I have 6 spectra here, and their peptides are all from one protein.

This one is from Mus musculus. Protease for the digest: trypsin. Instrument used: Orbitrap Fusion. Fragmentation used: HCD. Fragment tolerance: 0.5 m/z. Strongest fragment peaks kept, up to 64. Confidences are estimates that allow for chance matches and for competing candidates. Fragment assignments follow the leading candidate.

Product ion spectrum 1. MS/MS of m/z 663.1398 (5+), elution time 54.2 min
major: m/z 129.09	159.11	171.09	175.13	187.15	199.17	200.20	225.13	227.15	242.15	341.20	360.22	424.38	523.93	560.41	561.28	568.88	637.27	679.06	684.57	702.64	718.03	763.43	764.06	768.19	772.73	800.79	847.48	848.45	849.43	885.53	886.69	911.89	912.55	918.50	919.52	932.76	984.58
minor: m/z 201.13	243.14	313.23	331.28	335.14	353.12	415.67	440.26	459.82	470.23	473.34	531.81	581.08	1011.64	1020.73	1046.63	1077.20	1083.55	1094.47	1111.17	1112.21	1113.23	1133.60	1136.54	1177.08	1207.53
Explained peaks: y1 +R 175.13 | y3 +GK 360.22 | y4 +L 473.34 | y5 +S 560.41 | y6^2 +T 331.28 | y7 +W 847.48 | y8 +A 918.50 | y8^2 459.82 | y9 +Q 1046.63 | y9^2 523.93 | y10^2 +N 581.08 | y16^2 932.76 | y18^3 +LK 702.64 | y24^3 911.89 | b2 +LI 227.15 | b11 1207.53 | b20^2 1133.60 | a2 199.17 | y7^2 or b4-H2O 424.38 | y11^2 or b17^3 637.27 | W immonium 159.11 | y7 iso1 848.45 | y8 iso1 919.52
Likeliest peptide: LIQSHPESAEDLKEKCTELNQAWTSLGKR 99%

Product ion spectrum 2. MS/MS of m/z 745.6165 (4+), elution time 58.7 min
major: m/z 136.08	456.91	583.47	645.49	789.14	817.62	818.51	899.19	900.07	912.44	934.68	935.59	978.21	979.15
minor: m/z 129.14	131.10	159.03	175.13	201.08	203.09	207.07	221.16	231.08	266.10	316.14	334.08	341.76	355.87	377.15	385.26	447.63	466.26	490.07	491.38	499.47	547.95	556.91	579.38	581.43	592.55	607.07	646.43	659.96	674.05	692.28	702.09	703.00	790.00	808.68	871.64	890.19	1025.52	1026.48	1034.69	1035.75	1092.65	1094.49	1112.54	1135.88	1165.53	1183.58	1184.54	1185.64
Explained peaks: y10^2 581.43 | y11^2 +Q 645.49 | y14^2 +SSI 789.14 | y15^2 +G 817.62 | y16^2 +Y 899.19 | y17^2 +A 934.68 | y18^2 +S 978.21 | y19^2 +L 1034.69 | b4 466.26 | b5 +L 579.38 | b8 +MSD 912.44 | b8^2 456.91 | b9 +L 1025.52 | b10 +S 1112.54 | b10^2 556.91 | b11 +A 1183.58 | b11^2 592.55 | b12^2 +Y 674.05 | b10-H2O 1094.49 | b10-H2O^2 547.95 | b11-H2O 1165.53 | b11-H2O^2 583.47 | y12^2 or b13^2 702.09 | Y immonium 136.08 | b9 iso1 1026.48 | b11 iso1 1184.54
Likeliest peptide: KHEALMSDLSAYGSSIQALREQAQSCR 99%

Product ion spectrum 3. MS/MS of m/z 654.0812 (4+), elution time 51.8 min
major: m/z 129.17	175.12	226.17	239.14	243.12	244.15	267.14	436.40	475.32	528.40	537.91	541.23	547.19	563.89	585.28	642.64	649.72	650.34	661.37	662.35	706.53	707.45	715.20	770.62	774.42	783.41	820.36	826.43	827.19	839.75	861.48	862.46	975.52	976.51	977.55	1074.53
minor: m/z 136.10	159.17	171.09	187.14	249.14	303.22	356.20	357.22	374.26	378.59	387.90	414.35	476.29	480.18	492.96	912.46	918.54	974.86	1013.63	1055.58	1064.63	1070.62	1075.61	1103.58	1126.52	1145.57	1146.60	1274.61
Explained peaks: y1 +R 175.12 | y2 +Q 303.22 | y3 +A 374.26 | y4 +T 475.32 | y6 +GE 661.37 | y7 +L 774.42 | y7^2 387.90 | y8 +S 861.48 | y9 +N 975.52 | y10 +V 1074.53 | y10^2 537.91 | y20^3 715.20 | y21^2 +F 1145.57 | y22^3 +G 783.41 | y23^3 +E 826.43 | b2 +HE 267.14 | b7^2 436.40 | b8^2 +L 492.96 | b9 +A 1055.58 | b9^2 528.40 | b10 +A 1126.52 | b10^2 563.89 | b13^2 +LGD 706.53 | b14^2 +K 770.62 | b15^3 +V 547.19 | b16^3 +N 585.28 | y3-H2O 356.20 | b2-H2O 249.14 | a2 239.14 | b15^2 or y23-H2O^3 820.36 | precursor-H2O^4 649.72 | y4 iso1 476.29 | y6 iso1 662.35 | y8 iso1 862.46 | y9 iso1 976.51 | y10 iso1 1075.61
Likeliest peptide: HEGFERDLAALGDKVNSLGETAQR 99%

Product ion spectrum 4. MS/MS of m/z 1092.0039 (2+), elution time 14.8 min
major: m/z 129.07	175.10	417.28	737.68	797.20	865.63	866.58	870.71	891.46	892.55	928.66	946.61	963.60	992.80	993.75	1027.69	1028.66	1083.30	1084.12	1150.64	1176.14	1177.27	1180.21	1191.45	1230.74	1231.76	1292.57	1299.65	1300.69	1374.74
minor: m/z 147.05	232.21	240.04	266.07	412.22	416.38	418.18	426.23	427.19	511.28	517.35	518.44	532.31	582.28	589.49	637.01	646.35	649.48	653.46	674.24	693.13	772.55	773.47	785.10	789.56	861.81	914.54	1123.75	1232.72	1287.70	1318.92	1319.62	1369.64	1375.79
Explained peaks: y1 +R 175.10 | y2 +G 232.21 | y4 +GK 417.28 | y5 +D 532.31 | y8 +PYV 891.46 | y10 +MK 1150.64 | y11 +H 1287.70 | y12 +S 1374.74 | y13^2 +V 737.68 | y15^2 +YC 870.71 | y17^2 +AD 963.60 | y18^2 +Q 1027.69 | b9^2 517.35 | b11 +MK 1292.57 | b2-H2O 240.04 | b4-H2O 426.23 | b6-NH3 693.13 | precursor-H2O^2 1083.30 | y4 iso1 418.18 | y8 iso1 892.55 | y12 iso1 1375.79
Likeliest peptide: EQADYCVSHMKPYVDGKGR 99%

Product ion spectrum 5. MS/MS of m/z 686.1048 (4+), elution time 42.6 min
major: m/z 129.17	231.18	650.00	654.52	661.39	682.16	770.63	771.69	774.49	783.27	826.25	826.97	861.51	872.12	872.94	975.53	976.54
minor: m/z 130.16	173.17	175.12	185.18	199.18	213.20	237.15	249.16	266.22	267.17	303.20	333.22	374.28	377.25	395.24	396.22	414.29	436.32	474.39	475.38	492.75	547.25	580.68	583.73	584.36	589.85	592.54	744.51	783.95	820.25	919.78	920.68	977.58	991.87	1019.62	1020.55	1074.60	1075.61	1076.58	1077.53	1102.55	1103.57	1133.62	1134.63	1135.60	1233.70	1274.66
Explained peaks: y1 +R 175.12 | y2 +Q 303.20 | y3 +A 374.28 | y4 +T 475.38 | y6 +GE 661.39 | y7 +L 774.49 | y8 +S 861.51 | y9 +N 975.53 | y10 +V 1074.60 | y14^2 744.51 | y17^2 +LAA 872.12 | y22^3 783.27 | y23^3 +E 826.25 | b2 +KH 266.22 | b3 +E 395.24 | b10^2 592.54 | b14^2 770.63 | b16^3 +KV 589.85 | y23-H2O^3 820.25 | b2-NH3 249.16 | b3-H2O 377.25 | y9 iso1 976.54 | y10 iso1 1075.61
Likeliest peptide: KHEGFERDLAALGDKVNSLGETAQR 99%

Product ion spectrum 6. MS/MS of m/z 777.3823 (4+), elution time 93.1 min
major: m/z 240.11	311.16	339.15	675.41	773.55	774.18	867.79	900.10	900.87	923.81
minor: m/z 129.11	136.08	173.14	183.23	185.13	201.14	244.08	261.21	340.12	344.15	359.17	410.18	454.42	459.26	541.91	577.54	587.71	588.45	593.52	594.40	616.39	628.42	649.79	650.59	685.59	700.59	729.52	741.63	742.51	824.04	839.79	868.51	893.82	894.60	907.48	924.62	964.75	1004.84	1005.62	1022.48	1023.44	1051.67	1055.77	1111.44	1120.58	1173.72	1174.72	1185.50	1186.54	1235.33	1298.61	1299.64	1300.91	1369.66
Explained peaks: y3 +SPR 359.17 | y5 +EK 616.39 | y7 +YQ 907.48 | y8 +D 1022.48 | y9 +Y 1185.50 | y10 +L 1298.61 | y11 +A 1369.66 | y18^2 1055.77 | y21^2 +DDE 1235.33 | y21^3 824.04 | y22^2 +M 1300.91 | y22^3 867.79 | y23^3 +P 900.10 | y24^3 +A 923.81 | b2 +(pyro)-QQ 240.11 | b3 +V 339.15 | b4 +A 410.18 | b8 868.51 | a3 311.16 | Y immonium 136.08 | y8 iso1 1023.44 | y9 iso1 1186.54 | y10 iso1 1299.64
Likeliest peptide: (pyro)-QQVAPMDDETGKELVLALYDYQEKSPR 99%

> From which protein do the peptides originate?
Spectrin alpha chain, non-erythrocytic 1 (Sptan1, P16546).